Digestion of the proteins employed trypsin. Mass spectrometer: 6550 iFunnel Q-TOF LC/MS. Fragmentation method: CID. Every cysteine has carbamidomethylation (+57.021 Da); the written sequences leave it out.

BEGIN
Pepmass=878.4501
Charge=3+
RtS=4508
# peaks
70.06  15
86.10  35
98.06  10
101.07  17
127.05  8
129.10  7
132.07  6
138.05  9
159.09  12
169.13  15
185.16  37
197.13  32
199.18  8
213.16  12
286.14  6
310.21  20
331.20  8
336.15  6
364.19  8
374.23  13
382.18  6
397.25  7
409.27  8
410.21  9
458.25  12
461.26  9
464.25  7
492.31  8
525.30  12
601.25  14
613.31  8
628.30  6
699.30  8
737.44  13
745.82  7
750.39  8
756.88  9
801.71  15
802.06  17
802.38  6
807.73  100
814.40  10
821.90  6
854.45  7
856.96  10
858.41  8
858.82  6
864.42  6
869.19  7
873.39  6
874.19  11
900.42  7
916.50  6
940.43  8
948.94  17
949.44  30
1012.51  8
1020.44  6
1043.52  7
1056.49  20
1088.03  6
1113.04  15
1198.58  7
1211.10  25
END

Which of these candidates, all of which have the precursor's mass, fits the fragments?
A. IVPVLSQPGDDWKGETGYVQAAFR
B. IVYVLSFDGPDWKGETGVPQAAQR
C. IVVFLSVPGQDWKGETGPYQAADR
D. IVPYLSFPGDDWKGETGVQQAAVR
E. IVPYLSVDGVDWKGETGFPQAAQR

Choice A, IVPVLSQPGDDWKGETGYVQAAFR. Matched b and y ions per candidate: 14 for A, 3 for B, 3 for C, 3 for D and 3 for E.

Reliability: firm
Assignments: 70.06 imm. P, 86.10 imm. L/I, 159.09 imm. W, 185.16 a2+, 213.16 b2+, 310.21 b3+, 464.25 y4+, 525.30 int(PVLSQ), 737.44 b7+, 756.88 y13++, 807.73 y22+++, 814.40 y14++, 854.45 y7+, 900.42 y16++, 940.43 y17-NH3++, 948.94 y17++, 949.44 y17++ iso1, 1012.51 y9+, 1056.49 y19++, 1113.04 y20++, 1198.58 y11+, 1211.10 y22++